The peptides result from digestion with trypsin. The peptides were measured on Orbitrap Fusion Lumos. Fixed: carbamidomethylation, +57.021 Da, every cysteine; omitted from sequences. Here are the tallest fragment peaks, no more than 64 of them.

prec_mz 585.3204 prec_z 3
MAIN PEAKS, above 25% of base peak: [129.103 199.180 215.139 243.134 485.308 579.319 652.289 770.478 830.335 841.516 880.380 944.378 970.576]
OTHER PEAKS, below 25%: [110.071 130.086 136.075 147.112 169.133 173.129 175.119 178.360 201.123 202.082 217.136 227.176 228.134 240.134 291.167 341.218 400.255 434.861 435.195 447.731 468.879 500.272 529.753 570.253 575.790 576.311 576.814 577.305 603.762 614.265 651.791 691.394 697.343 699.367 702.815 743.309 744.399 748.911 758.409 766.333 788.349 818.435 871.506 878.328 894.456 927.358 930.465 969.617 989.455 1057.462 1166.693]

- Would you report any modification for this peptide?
  No, none.

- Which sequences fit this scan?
  1. EKDSQPVVLVRPDGSK	0.99

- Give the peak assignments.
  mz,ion
147.11,y1
291.17,y3
758.41,y7
871.51,y8
970.58,y9
1166.69,y11
691.39,y13^2+
748.91,y14^2+
129.10,y1-H2O
130.09,y1-NH3
240.13,b2-H2O
570.25,b5-H2O
579.32,precursor-H2O^3+
Likely also present: LINSEEYM(ox)R/2 at m/z 585.78, with y1 175.12, b2 227.18, b3 341.22, y4 614.27, y5 743.31, y6 830.34, y7 944.38, y8 1057.46